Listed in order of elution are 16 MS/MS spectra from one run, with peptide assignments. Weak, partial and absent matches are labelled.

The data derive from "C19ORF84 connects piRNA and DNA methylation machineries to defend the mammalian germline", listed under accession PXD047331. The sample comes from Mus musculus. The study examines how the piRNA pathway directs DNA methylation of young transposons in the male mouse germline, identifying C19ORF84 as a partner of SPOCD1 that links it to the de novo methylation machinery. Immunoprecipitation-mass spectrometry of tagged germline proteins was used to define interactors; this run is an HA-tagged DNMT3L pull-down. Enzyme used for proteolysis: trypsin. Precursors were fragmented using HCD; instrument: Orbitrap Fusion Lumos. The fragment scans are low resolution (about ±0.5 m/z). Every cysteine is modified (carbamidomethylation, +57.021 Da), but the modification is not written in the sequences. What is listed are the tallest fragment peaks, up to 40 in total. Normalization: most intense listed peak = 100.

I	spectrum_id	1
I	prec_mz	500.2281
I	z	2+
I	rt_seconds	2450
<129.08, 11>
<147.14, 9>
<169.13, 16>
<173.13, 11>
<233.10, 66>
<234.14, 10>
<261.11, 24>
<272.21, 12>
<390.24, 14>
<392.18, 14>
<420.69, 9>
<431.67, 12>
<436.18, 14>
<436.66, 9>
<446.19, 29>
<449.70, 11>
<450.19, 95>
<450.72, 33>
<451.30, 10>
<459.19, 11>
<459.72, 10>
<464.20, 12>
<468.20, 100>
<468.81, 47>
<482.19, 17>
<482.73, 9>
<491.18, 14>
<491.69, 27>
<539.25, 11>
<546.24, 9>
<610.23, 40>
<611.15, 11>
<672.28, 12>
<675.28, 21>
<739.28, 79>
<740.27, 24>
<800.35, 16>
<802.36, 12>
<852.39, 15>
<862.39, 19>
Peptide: M[Oxidation]LEAM[Oxidation]GTSK - 99%
Fragment matches: 739.28 is y7; 233.10 is a2; 610.23 is y6; 261.11 is b2; 740.27 is y7 isotope; 852.39 is y8; 390.24 is b3; 491.18 is prec-H2O++; 392.18 is y4; 539.25 is y5; 611.15 is y6 isotope; 129.08 is y1-H2O; 234.14 is y2; 147.14 is y1

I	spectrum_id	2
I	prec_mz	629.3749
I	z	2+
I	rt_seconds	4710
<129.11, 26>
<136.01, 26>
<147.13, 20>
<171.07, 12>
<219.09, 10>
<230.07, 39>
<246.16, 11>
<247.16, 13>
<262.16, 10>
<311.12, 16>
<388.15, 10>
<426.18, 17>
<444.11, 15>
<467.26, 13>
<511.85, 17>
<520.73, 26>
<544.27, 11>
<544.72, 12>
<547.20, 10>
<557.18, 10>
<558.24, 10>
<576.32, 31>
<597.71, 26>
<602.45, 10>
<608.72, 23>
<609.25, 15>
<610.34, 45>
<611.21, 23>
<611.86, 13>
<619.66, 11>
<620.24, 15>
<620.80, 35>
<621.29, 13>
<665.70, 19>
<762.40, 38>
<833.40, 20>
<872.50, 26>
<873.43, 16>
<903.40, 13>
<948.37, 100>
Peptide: GLSKEEIIQLK - 90%
Fragment matches: 230.07 is a3; 620.80 is prec-H2O++; 129.11 is y1-H2O; 872.50 is y7; 147.13 is y1; 873.43 is y7 isotope; 171.07 is b2; 544.27 is y9++; 388.15 is y3

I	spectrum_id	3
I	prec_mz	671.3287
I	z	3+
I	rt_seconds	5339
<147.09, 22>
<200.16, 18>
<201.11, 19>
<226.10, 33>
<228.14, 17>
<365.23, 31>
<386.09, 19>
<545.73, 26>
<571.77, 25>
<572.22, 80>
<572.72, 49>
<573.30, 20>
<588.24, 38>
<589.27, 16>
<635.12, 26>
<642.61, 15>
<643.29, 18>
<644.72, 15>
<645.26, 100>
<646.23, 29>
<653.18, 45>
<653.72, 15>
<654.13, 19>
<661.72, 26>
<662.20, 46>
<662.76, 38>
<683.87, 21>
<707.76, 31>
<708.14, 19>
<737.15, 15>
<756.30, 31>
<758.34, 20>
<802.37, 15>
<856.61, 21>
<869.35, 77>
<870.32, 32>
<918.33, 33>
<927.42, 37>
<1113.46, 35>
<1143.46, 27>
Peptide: ADAKDPASLPQCLGPGCVR - 99%
Fragment matches: 645.26 is y6; 572.22 is y10++; 869.35 is b9; 588.24 is y5; 918.33 is y8; 870.32 is b9 isotope; 707.76 is y13++; 756.30 is b8 or y14++; 646.23 is y6 isotope; 1143.46 is y10; 758.34 is y7; 386.09 is b4; 589.27 is y5 isotope

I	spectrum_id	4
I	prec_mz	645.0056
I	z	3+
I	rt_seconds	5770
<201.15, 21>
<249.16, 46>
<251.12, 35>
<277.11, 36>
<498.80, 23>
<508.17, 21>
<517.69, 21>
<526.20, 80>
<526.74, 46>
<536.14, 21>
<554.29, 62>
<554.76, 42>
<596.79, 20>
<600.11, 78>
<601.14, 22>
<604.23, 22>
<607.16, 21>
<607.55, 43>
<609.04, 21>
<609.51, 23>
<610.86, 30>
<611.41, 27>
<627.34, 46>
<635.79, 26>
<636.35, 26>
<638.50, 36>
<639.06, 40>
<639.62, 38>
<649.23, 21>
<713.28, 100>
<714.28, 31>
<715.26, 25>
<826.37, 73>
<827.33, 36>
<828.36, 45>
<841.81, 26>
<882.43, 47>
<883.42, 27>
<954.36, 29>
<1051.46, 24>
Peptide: IHNKLEFPQIIYM[Oxidation]DR - 90%
Fragment matches: 713.28 is y5; 526.20 is y8++; 600.11 is y4; 826.37 is y6; 554.29 is b9++; 882.43 is b7; 607.55 is y14+++; 639.06 is prec-H2O+++; 827.33 is y6 isotope; 251.12 is b2; 714.28 is y5 isotope; 610.86 is b10++; 954.36 is y7; 883.42 is b7 isotope; 841.81 is y13++; 1051.46 is y8; 601.14 is y4 isotope

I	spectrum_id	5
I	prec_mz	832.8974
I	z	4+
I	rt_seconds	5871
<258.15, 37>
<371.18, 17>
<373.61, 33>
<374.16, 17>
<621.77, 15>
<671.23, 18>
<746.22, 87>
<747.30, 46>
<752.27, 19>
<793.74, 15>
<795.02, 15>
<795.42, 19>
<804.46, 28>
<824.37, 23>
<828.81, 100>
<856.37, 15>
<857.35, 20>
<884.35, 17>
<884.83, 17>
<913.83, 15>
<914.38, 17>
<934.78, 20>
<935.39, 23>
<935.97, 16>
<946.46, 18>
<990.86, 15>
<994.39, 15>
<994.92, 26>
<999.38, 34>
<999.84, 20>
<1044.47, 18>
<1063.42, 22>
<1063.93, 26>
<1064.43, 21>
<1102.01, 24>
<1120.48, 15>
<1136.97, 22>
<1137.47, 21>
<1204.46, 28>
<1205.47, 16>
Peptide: RSLLEM[Oxidation]YADFM[Oxidation]SHPDLFIGITNGATPEDR - 40%
Fragment matches: 828.81 is prec-H2O++++; 746.22 is b6; 747.30 is b6 isotope; 373.61 is b6++ or y7++; 824.37 is b21+++; 752.27 is y14++; 671.23 is y6-NH3; 1044.47 is y19++; 621.77 is b10++; 913.83 is b15++

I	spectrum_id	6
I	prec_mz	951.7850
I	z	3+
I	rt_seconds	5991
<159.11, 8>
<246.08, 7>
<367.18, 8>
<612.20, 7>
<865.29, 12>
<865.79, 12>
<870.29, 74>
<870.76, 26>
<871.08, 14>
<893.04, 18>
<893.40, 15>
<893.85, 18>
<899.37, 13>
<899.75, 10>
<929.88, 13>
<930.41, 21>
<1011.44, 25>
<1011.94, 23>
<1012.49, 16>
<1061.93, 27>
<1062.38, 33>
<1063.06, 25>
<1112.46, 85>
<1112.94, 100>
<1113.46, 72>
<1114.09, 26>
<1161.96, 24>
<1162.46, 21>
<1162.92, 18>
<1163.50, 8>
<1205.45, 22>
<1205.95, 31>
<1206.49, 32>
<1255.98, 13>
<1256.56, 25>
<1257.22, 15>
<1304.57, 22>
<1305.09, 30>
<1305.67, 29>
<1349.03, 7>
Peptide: SASPTSVTTYETCQTYERPIAFTSR - 90%
Fragment matches: 1112.94 is y18++; 870.29 is y22+++; 1062.38 is y17++; 1205.95 is y20++; 1305.09 is y22++; 1256.56 is y21++; 1011.44 is y16++; 1161.96 is y19++; 899.37 is y23+++; 929.88 is y15++; 865.29 is y14++; 159.11 is b2; 612.20 is b7-H2O; 246.08 is b3

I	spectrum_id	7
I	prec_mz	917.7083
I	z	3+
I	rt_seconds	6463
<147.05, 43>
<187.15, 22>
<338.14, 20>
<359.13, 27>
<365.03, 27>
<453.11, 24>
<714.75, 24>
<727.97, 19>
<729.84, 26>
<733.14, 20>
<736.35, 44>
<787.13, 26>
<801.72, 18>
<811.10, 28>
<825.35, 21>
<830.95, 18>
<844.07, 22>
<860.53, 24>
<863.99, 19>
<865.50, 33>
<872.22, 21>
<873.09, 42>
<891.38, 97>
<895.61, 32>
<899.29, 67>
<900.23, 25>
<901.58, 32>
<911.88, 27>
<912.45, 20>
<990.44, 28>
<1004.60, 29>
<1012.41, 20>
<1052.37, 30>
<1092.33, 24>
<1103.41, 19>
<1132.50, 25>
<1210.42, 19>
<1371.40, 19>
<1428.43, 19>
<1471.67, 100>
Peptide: [Gln->pyro-Glu]-QDLCGSHTCDTLGM[Oxidation]ADVGTVCDPSR - 90%
Fragment matches: 891.38 is y8; 990.44 is y9; 359.13 is y3; 911.88 is prec-H2O+++; 714.75 is b13++; 872.22 is b16-H2O++; 733.14 is y6; 1428.43 is b13; 1371.40 is b12

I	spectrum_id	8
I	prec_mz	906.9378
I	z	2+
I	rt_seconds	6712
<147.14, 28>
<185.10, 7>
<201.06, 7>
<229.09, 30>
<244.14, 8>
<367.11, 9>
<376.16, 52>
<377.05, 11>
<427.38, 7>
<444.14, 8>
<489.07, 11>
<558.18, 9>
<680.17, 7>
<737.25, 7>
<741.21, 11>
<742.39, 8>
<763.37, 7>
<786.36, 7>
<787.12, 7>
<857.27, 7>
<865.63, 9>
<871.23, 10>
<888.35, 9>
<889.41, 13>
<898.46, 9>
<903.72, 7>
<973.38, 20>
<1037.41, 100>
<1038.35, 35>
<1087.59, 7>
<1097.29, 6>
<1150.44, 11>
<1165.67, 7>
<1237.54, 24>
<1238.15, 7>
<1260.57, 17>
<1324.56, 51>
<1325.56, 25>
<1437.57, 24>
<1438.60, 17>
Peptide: NNFLSSLPEEM[Oxidation]SSLTK - 90%
Fragment matches: 1037.41 is y9; 376.16 is b3; 1324.56 is y12; 1038.35 is y9 isotope; 229.09 is b2; 147.14 is y1; 1325.56 is y12 isotope; 1237.54 is y11; 1437.57 is y13; 1260.57 is b11-H2O; 1438.60 is y13 isotope; 1150.44 is y10; 489.07 is b4; 377.05 is b3 isotope; 558.18 is b5-H2O; 201.06 is a2

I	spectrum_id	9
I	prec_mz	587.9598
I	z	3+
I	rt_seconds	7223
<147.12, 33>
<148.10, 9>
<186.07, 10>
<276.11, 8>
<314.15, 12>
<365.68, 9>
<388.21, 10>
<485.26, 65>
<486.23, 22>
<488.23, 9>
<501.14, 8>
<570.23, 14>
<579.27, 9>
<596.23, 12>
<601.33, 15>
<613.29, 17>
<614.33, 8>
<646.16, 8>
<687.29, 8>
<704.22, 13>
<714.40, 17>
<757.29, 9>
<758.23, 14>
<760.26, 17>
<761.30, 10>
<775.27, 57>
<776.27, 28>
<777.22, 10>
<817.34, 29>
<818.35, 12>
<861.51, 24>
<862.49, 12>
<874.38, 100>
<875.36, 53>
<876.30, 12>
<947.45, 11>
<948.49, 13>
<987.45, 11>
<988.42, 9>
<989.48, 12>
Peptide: QM[Oxidation]IEWALGGFQPSGPK - 99%
Fragment matches: 874.38 is y9; 485.26 is y5; 775.27 is b6; 875.36 is y9 isotope; 147.12 is y1; 817.34 is y8 or y15++; 776.27 is b6 isotope; 486.23 is y5 isotope; 613.29 is y6; 760.26 is y7 or b14++; 758.23 is b6-NH3; 704.22 is b5; 596.23 is y6-NH3; 987.45 is y10; 388.21 is y4; 757.29 is b6-H2O; 988.42 is y10 isotope; 501.14 is b4-NH3; 614.33 is y6 isotope; 687.29 is y13++ or b5-NH3; 276.11 is b2

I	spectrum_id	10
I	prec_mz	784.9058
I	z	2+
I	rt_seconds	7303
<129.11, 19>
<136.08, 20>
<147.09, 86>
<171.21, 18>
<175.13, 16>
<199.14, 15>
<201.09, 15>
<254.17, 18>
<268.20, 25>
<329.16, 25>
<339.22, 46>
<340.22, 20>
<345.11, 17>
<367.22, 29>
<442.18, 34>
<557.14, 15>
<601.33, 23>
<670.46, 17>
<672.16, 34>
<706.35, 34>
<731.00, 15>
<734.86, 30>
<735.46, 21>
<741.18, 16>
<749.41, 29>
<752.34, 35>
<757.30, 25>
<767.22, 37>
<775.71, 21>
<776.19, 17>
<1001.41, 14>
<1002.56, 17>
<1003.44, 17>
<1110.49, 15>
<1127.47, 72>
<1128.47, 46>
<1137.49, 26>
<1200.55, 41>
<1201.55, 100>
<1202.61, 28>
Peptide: APCLPDLDIGEVAAK - 90%
Fragment matches: 147.09 is y1; 1127.47 is y11; 1128.47 is y11 isotope; 767.22 is b7; 442.18 is b4; 749.41 is b7-H2O or y14++; 329.16 is b3; 775.71 is prec-H2O++; 129.11 is y1-H2O; 557.14 is y6-NH3; 201.09 is y2-NH3; 1110.49 is y11-NH3

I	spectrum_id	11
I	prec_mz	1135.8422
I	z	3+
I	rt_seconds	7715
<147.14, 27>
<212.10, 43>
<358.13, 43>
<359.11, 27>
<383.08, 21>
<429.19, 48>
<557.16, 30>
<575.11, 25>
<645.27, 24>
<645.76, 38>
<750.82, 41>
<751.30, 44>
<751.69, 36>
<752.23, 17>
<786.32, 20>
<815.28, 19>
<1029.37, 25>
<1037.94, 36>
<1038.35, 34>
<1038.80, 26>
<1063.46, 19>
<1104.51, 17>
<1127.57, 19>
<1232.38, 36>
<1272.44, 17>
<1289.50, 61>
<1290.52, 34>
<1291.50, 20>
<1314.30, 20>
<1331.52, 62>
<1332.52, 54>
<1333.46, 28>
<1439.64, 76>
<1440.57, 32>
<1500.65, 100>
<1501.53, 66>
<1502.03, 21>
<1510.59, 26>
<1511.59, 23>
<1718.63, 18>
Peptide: IGEFCM[Oxidation]VYSEVPNFSEPNPEYNTQQAPNK - 90%
Fragment matches: 1500.65 is y13; 1501.53 is y13 isotope; 1331.52 is b11; 1289.50 is y11; 1332.52 is b11 isotope; 429.19 is y4; 751.30 is y13++; 358.13 is y3; 645.76 is y11++; 1037.94 is y18++; 1232.38 is b10; 1290.52 is y11 isotope; 557.16 is y5; 147.14 is y1; 1029.37 is y18-NH3++ or y18-H2O++; 786.32 is y7; 815.28 is y14++; 1063.46 is y9; 1272.44 is y11-NH3

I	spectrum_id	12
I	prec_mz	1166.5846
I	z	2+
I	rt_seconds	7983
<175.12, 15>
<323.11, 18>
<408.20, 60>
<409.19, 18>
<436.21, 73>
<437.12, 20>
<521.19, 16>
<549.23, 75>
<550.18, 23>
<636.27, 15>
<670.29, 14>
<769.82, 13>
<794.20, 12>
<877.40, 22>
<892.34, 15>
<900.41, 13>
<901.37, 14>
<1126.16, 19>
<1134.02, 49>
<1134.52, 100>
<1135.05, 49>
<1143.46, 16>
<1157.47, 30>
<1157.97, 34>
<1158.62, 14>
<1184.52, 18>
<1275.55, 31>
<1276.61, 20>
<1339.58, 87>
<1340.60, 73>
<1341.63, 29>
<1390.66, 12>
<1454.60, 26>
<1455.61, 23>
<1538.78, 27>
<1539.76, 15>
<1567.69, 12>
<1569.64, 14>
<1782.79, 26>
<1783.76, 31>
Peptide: FCEELDPEKPADALATSLGLR - 90%
Fragment matches: 1157.97 is prec-H2O++; 1538.78 is y15; 1184.52 is y12; 175.12 is y1; 1539.76 is y15 isotope; 901.37 is y9; 769.82 is y15++; 794.20 is b6

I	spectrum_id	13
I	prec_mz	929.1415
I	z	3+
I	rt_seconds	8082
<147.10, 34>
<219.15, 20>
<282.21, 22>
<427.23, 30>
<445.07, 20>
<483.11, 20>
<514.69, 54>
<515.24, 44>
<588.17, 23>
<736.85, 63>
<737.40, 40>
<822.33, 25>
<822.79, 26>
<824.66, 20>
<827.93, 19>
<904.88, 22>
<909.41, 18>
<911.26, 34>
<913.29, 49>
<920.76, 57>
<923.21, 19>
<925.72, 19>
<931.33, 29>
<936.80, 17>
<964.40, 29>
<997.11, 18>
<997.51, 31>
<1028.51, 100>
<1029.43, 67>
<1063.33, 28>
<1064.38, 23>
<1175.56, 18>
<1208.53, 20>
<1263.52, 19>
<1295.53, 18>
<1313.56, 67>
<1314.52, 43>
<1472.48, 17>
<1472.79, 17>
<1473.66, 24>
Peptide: YSPPSPGVQPFGVPLSM[Oxidation]PPVM[Oxidation]AAALSR - 90%
Fragment matches: 1028.51 is y10; 1313.56 is b13; 1029.43 is y10 isotope; 736.85 is y14++; 514.69 is y10++; 913.29 is b9; 1314.52 is b13 isotope; 931.33 is y9; 588.17 is y6; 445.07 is b4; 923.21 is prec-H2O+++; 1295.53 is b13-H2O; 1175.56 is y11; 936.80 is y18++; 1472.48 is y14

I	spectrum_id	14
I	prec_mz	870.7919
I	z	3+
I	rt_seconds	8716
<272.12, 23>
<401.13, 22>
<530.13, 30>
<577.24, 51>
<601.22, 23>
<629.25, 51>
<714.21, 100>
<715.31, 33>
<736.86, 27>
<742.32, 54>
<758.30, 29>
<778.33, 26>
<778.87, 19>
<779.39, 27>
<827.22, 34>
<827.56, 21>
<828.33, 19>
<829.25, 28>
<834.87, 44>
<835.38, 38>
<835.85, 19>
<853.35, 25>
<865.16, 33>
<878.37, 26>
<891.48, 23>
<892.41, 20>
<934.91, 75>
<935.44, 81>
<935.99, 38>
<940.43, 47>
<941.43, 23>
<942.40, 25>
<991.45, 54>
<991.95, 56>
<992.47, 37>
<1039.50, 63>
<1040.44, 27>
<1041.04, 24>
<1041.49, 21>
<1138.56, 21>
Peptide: RDLCPRSGPGSLLPYVQQSQVPR - 90%
Fragment matches: 714.21 is y6 or y12++; 1039.50 is b9; 834.87 is y15++; 865.16 is prec-H2O+++; 758.30 is y13++; 1040.44 is b9 isotope; 942.40 is b8; 272.12 is y2 or b2

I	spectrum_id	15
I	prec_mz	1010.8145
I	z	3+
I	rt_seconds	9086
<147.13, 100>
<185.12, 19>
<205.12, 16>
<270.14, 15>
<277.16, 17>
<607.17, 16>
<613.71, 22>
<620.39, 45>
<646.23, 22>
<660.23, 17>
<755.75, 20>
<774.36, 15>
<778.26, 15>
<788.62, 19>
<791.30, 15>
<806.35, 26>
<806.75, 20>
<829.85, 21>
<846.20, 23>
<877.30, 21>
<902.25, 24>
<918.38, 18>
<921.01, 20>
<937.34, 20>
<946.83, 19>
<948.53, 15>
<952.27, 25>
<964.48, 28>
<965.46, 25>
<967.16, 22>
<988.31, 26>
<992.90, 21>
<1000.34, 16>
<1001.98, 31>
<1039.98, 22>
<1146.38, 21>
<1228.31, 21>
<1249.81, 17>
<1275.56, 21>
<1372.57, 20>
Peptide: ASPGNLSQFEDILFGNNDM[Oxidation]SASVGVM[Oxidation]GIK - 90%
Fragment matches: 147.13 is y1; 620.39 is y6; 964.48 is y10; 806.35 is y8; 902.25 is b9; 846.20 is b16++; 613.71 is y12++; 877.30 is y9; 1146.38 is b11; 829.85 is y16++; 1372.57 is b13; 1000.34 is y19++

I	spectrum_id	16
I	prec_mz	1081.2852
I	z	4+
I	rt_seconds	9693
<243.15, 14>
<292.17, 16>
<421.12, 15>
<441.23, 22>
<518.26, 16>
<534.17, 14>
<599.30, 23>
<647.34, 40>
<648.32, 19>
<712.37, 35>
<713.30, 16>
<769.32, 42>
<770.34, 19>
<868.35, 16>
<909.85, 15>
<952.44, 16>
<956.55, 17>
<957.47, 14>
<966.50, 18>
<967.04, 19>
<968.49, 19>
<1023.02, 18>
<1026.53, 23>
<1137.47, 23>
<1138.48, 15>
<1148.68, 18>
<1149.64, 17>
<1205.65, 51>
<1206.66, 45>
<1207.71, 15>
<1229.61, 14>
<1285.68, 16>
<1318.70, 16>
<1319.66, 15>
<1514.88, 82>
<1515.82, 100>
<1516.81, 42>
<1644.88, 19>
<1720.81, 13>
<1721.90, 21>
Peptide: IEIENIPCEFVQNFDPHYPIILGGLGNSEGTVGYVQM[Oxidation]R - 60%
Fragment matches: 769.32 is y6; 712.37 is y5 or b6; 1026.53 is y9; 1137.47 is y10-H2O; 599.30 is b5; 770.34 is y6 isotope; 868.35 is y7; 952.44 is b8-NH3 or y8-NH3; 243.15 is b2